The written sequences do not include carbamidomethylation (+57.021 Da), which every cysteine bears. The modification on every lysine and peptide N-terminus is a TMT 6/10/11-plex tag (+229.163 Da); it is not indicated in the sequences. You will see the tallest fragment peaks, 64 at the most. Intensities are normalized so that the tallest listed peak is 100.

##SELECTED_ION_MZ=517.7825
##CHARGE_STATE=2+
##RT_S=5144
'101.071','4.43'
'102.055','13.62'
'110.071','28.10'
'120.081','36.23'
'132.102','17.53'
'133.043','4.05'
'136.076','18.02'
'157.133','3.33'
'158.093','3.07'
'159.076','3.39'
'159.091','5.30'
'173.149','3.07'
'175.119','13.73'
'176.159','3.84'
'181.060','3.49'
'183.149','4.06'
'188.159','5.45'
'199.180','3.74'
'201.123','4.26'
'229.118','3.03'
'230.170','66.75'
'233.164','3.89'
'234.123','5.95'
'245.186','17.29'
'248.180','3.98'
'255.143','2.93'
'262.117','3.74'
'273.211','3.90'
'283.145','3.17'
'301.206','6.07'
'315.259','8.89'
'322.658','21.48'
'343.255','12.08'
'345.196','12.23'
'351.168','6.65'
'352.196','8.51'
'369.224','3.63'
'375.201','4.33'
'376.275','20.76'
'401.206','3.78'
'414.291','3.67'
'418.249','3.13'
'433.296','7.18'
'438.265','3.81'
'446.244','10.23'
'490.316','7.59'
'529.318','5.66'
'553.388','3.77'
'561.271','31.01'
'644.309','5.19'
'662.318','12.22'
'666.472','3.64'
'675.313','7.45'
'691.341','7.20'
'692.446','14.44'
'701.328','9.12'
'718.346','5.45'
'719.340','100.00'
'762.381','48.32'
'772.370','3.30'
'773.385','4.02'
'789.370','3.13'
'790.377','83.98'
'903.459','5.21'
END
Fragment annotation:
719.34 b5+
790.38 b6+
230.17 intact tag
762.38 a6+
561.27 b3+
132.10 y1+
245.19 y2+
345.20 b1+
662.32 b4+
446.24 b2+
701.33 b5-H2O+
691.34 a5+
903.46 b7+
644.31 b4-H2O+
772.37 b6-H2O+
418.25 a2+
Hits:
1. DTDTGALL, probability 0.99
Modified residues: only the fixed ones; Theoretical neutral mass: 1033.5494 Da; Intensity explained: 55%; Backbone bonds with an ion: 7 of 7; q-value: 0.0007; Specificity: one end was not made by the enzyme

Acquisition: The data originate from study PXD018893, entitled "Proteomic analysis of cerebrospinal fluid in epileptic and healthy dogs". The origin of the sample is Canis lupus familiaris. Recorded for this sample: material: cerebrospinal fluid. The peptides result from digestion with trypsin. Which instrument? Q Exactive Plus.